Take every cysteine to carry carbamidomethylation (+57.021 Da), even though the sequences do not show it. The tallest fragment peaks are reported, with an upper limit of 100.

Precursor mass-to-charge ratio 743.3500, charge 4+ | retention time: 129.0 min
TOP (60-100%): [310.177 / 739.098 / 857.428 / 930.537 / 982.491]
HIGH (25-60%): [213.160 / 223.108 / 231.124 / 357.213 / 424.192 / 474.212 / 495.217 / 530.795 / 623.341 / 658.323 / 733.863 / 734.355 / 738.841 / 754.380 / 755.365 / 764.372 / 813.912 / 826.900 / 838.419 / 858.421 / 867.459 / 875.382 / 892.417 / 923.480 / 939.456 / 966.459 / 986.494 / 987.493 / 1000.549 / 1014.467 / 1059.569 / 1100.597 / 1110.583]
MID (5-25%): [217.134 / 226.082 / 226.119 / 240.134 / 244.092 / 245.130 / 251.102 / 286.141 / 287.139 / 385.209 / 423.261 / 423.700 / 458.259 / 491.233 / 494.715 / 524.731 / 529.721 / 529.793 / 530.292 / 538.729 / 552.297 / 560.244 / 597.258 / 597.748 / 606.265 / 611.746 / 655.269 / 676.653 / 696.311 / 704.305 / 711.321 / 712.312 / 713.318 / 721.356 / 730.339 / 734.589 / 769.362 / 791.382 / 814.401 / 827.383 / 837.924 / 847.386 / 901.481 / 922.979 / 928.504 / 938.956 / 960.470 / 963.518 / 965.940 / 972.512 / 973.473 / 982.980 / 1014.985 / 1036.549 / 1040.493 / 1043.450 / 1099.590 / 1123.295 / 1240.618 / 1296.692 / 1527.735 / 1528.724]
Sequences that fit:
- QDKHYGYNSYSVSNSEKDIMAEIYK at M+1 [0.90]
Modified residues: none
Molecular formula: C130H193N33O45S
Monoisotopic mass: 2968.3549 Da
Intensity explained: 41%
Bond coverage: 13 of 24
Protein: Cathepsin B (CTSB, P07858)
Protein positions: 221-245
Species: Homo sapiens
Measured neutral mass: 2969.371 Da (M+1 peak)
Assigned peaks: 857.43 y15²⁺; 310.18 y2; 982.49 y8; 739.10 precursor-NH3⁴⁺ 13C; 764.37 y13²⁺; 813.91 y14²⁺; 738.84 precursor-NH3⁴⁺; 623.34 y5; 754.38 y6; 875.38 b7-NH3; 495.22 b8-NH3²⁺; 867.46 y7; 755.37 y13-H2O²⁺; 357.21 int(KDI); 1110.58 y9; 939.46 y16²⁺ 13C; 938.96 y16²⁺; 423.26 y3; 713.32 b12-NH3²⁺; 494.72 b8-H2O²⁺; 226.08 b2-H2O; 712.31 b6-NH3; 552.30 y4; 973.47 y17-H2O²⁺; 1527.74 y13; 491.23 b4-H2O; 244.09 b2; 538.73 b9-NH3²⁺; 711.32 b6-H2O; 1043.45 b18-NH3²⁺

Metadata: The biological material was derived from Homo sapiens. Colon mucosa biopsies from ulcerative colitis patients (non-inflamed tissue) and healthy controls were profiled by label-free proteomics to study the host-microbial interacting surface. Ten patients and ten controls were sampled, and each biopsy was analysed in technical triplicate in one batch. Biopsies homogenized in sodium deoxycholate buffer, FASP trypsin digestion, ethyl acetate phase inversion cleanup; nanoLC C18 50 cm column, 225 min gradient, Q Exactive Plus positive mode DDA top12, technical triplicates. The sample: material: colon mucosa biopsy (sigmoid); clinical group: healthy control; method: nanoLC C18, Q Exactive Plus, positive DDA, label-free. For digestion, trypsin was used. Fragmentation type: HCD.